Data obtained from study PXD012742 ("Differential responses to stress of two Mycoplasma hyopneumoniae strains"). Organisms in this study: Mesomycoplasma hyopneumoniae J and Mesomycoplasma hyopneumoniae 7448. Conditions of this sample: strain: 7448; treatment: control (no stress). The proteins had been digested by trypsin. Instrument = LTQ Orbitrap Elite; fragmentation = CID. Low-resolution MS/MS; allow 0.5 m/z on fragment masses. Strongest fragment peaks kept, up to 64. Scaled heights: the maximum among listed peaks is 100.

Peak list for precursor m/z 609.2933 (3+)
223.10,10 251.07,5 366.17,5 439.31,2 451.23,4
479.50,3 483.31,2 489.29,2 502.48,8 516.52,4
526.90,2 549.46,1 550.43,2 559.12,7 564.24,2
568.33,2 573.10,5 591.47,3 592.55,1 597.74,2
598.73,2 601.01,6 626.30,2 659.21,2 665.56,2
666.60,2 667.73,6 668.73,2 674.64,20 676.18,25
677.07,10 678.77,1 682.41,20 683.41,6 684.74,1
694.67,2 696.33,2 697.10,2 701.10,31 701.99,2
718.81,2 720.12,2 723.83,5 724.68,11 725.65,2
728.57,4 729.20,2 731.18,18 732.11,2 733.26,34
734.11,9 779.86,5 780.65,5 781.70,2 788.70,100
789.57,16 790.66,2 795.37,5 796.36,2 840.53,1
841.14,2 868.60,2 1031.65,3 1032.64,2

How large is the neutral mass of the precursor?
1824.858 Da. Working: subtract the proton mass 1.00728 from the m/z, then multiply by 3.

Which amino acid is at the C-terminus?
Lysine, written K.

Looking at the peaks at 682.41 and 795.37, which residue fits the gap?
Observed difference: 112.96. Matching residue: leucine or isoleucine (L/I). Residue mass: 113.08.

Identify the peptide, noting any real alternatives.
SYDLFKNYLNEYEK
ID confidence: near certain, 99%
Alternative assignments: none close

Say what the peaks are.
a_2 (223.10) | b_2 (251.07) | b_3 (366.17) | b_8^2 (516.52) | y_4 (568.33) | y_9^2 (601.01) | y_10^2 (674.64) | y_5 (682.41) | y_5+i (683.41) | y_11^2 (731.18) | y_12^2 (788.70) | y_6 (795.37) | y_6+i (796.36) | b_8 (1031.65) | b_8+i (1032.64)

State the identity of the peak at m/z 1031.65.
That peak, m/z 1031.65, is b_8: the first 8 residues (SYDLFKNY), charge 1+.

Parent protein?
Putative P216 surface protein (MHJ_0493, Q4A9J2, Mesomycoplasma hyopneumoniae), residues 1520 to 1533.

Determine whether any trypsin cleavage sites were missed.
Cleavage did not occur after K6; the total is 1.

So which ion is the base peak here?
The ion y_12^2 accounts for m/z 788.70: the last 12 residues (DLFKNYLNEYEK), charge 2+.